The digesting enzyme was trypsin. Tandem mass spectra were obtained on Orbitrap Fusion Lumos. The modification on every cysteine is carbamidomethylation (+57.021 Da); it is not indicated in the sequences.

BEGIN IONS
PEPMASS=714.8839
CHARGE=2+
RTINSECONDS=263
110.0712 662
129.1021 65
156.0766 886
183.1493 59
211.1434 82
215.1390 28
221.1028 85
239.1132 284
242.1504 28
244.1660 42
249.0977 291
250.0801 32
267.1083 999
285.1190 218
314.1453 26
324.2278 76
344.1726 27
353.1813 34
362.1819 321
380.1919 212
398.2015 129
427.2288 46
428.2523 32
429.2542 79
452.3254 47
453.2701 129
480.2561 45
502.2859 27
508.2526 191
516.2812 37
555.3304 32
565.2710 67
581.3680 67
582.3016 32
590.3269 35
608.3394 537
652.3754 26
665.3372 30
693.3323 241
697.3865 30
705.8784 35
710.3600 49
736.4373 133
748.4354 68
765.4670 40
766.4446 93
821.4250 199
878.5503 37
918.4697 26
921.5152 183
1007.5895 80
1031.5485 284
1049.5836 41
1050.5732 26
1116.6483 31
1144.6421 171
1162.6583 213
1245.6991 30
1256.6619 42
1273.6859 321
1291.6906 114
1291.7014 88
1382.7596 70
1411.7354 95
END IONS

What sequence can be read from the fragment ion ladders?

The precursor is at m/z 714.8839, its charge is 2+, and its neutral mass is 1427.753 Da.

The y-ion series, read from the C-terminus, with a start of 19.018 (water plus a proton):
y1 156.0766: +137.0588 = H
y2 285.1190: +129.0424 = E
y3 398.2015: +113.0825 = L/I
y5 608.3394: +210.1379 = a gap (could be L/I + P, in either order)
y6 736.4373: +128.0979 = K
y8 921.5152: +185.0779 = a gap (could be A + N, or G + Q, in either order)
y9 1049.5836: +128.0684 = Q
y10 1162.6583: +113.0747 = L/I
y11 1291.7014: +129.0431 = E
Delta (MH+ - last y): 137.06 = H

b fragments, read from the N-terminus, starting with one proton (1.007):
b2 267.1083: +266.1010 = a gap (could be E + H, in either order)
b3 380.1919: +113.0836 = L/I
b4 508.2526: +128.0607 = Q
b5 565.2710: +57.0184 = G
b6 693.3323: +128.0613 = Q
b7 821.4250: +128.0927 = K
b8 918.4697: +97.0447 = P
b9 1031.5485: +113.0788 = L/I
b10 1144.6421: +113.0936 = L/I
b11 1273.6859: +129.0438 = E
From: last b ion; to: whole peptide (MH+ - H2O); difference: 137.06 = H

The match is HELQGQKPLLEH (calculated mass 1427.752 Da). The steps do not tell L from I, so the letters chosen there are not shown by the ladders.

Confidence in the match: 99%
Ion assignments: 156.0766: y1+, 285.1190: y2+, 398.2015: y3+, 608.3394: y5+, 736.4373: y6+, 921.5152: y8+, 1049.5836: y9+, 1162.6583: y10+, 1291.7014: y11+, 267.1083: b2+, 380.1919: b3+, 508.2526: b4+, 565.2710: b5+, 693.3323: b6+, 821.4250: b7+, 918.4697: b8+, 1031.5485: b9+, 516.2812: b9++, 1144.6421: b10+, 1273.6859: b11+, 590.3269: y5-H2O+, 249.0977: b2-H2O+, 362.1819: b3-H2O+, 1256.6619: b11-NH3+, 239.1132: a2+, 480.2561: a4+, 665.3372: a6+, 1116.6483: a10+, 1245.6991: a11+, 705.8784: parent-H2O++, 183.1493: internal-PL-CO, 211.1434: internal-PL, 242.1504: internal-LQ, 314.1453: internal-QGQ, 324.2278: internal-PLL, 427.2288: internal-LQGQ, 452.3254: internal-KPLL, 453.2701: internal-PLLE, 110.0712: Imm-H